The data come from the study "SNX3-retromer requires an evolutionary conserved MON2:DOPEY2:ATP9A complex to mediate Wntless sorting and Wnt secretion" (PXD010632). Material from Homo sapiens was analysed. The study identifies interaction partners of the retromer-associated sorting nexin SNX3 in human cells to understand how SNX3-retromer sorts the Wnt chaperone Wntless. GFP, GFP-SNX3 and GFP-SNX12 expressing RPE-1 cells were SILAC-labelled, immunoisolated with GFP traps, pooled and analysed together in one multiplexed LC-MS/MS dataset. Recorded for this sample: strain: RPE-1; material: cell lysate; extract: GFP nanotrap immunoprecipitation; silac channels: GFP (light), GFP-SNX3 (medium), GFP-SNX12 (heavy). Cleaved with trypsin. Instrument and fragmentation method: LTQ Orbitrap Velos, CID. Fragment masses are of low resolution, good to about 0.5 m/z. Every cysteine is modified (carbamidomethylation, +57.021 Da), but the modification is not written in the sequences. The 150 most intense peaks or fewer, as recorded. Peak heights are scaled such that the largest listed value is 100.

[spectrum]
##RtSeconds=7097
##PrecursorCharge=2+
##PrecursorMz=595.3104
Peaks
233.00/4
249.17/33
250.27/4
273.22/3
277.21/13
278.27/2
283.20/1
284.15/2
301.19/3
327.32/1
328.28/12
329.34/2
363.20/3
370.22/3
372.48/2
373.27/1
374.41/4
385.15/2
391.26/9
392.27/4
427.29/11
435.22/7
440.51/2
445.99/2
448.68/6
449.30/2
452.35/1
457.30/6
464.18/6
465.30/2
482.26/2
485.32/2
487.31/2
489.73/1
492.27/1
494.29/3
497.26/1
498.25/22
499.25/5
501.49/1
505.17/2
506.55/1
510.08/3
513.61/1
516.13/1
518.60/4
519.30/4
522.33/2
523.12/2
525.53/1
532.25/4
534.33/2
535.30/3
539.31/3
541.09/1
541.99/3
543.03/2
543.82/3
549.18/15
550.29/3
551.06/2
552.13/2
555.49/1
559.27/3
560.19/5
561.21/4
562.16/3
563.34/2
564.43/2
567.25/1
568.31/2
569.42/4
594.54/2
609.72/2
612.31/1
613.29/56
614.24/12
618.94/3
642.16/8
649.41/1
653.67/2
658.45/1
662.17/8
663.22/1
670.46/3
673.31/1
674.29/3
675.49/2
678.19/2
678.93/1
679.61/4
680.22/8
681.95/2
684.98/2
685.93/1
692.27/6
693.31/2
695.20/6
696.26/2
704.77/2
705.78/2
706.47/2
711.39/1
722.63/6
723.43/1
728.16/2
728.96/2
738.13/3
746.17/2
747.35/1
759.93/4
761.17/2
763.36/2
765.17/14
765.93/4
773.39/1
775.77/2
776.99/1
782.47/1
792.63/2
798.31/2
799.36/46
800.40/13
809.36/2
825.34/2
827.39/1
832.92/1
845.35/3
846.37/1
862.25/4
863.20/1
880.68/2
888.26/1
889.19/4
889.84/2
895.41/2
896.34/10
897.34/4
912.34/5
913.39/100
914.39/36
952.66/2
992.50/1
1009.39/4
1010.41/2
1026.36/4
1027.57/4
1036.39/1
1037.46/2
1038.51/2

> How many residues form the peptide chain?
Peptide length = 9 residues.

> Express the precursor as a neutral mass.
Using (m/z − 1.00728) × 2, the mass is 1188.606 Da.

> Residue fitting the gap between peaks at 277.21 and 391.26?
The gap is 114.05, which matches asparagine (N), residue mass 114.04.

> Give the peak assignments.
- y2+ +FR(+6.02), 328.28
- y3+ +V, 427.29
- y4+ +A, 498.25
- y5+ +D, 613.29
- y6+ +W, 799.36
- y7+ +N, 913.39
- b2+ +YL, 277.21
- b3+ +N, 391.26
- b5+ +WD, 692.27
- b6+ +A, 763.36
- b8+ +VF, 1009.39
- y7-NH3+, 896.34
- b4-H2O+, 559.27
- b4-NH3+, 560.19
- b5-H2O+, 674.29
- b7-NH3+, 845.35
- a2+, 249.17
- a3+, 363.20
- a4+, 549.18
- y4+ M+1, 499.25
- y5+ M+1, 614.24
- b5+ M+1, 693.31
- y6+ M+1, 800.40
- b7-NH3+ M+1, 846.37
- y7-NH3+ M+1, 897.34
- y7+ M+1, 914.39
- b8+ M+1, 1010.41

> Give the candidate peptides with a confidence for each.
YLNWDAVFR(+6.02) (confident, 99%)

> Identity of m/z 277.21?
The annotation at m/z 277.21 is b2+, which stands for the first 2 residues (YL), charge 1+.